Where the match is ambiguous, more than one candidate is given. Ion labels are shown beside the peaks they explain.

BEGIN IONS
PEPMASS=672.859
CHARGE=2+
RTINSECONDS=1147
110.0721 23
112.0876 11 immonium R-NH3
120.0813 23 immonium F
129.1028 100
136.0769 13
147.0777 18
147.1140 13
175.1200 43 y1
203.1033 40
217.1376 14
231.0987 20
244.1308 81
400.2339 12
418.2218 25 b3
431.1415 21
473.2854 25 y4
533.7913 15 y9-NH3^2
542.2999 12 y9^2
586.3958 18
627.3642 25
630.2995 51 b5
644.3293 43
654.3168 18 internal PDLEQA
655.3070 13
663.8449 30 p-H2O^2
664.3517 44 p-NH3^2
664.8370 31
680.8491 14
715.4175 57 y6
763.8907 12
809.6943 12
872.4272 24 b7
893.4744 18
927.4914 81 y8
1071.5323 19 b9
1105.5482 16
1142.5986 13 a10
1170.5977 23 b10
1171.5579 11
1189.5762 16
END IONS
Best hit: FNRPDLEQAVR - 99%
Modifications: none; Formula: C58H93N19O18; Calculated monoisotopic mass: 1343.6946 Da; Matched intensity: 47%; Bonds covered: 6 of 10; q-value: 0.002; Precursor neutral mass: 1343.703 Da; Cleavage: one end was not made by the enzyme; Order not fixed by the main ion series: F1-N2, P4-D5, L6-E7, Q8-A9

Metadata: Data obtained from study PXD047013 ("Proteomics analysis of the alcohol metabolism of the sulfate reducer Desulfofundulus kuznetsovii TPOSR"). The sample analysed here came from Desulfofundulus sp. TPOSR. Recorded for this sample: strain: TPOSR (DSM 110707); genome: GCF_011393055.1; material: cells; time: mid-exponential phase. Digestion: trypsin. Spectra from Orbitrap Exploris 480, fragmentation method HCD.